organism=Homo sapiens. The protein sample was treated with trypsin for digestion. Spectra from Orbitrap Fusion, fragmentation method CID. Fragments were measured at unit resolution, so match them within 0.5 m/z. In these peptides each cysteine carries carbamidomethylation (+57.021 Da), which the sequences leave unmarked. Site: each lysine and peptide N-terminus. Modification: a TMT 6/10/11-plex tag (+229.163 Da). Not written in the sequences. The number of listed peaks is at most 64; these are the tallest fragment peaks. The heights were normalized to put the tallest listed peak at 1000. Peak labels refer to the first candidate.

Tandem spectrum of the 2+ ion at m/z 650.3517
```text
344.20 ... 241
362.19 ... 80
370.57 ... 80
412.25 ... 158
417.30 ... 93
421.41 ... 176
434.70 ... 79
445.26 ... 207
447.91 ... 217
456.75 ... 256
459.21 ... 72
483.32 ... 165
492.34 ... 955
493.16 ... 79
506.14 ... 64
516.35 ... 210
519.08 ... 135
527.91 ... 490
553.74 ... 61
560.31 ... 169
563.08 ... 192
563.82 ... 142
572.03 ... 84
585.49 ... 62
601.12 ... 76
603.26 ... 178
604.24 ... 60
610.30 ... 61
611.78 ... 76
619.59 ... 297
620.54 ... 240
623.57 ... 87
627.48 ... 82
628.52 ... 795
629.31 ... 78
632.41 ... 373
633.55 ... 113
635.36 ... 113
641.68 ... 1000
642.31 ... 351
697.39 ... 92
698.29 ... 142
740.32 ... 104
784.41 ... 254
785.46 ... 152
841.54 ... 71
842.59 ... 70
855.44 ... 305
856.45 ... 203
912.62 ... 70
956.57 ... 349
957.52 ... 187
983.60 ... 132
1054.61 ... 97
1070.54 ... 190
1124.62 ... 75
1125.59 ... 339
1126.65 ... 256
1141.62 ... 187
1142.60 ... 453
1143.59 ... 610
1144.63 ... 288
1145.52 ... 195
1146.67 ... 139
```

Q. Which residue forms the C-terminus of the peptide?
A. Arginine [R].

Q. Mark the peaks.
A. 459.21 y5; 560.31 y6; 697.39 y7; 784.41 y8; 855.44 y9; 956.57 y10; 344.20 b1; 445.26 b2; 516.35 b3; 603.26 b4; 740.32 b5; 841.54 b6; 421.41 b6++; 912.62 b7; 456.75 b7++; 983.60 b8; 492.34 b8++; 1054.61 b9; 527.91 b9++; 1125.59 b10; 417.30 a2; 641.68 precursor-H2O++; 642.31 precursor-NH3++; 604.24 b4 iso1; 785.46 y8 iso1; 856.45 y9 iso1; 957.52 y10 iso1; 1126.65 b10 iso1

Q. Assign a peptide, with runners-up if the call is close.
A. NTASHTAAAAR (0.99)

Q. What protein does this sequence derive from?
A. Solute carrier family 12 member 7 (SLC12A7, Q9Y666), residues 957 to 967.

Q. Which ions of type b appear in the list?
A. b1, b2, b3, b4, b5, b6, b7, b8, b9 and b10.

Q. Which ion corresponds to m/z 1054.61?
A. m/z 1054.61 corresponds to b9, i.e. the first 9 residues (NTASHTAAA), charge 1+.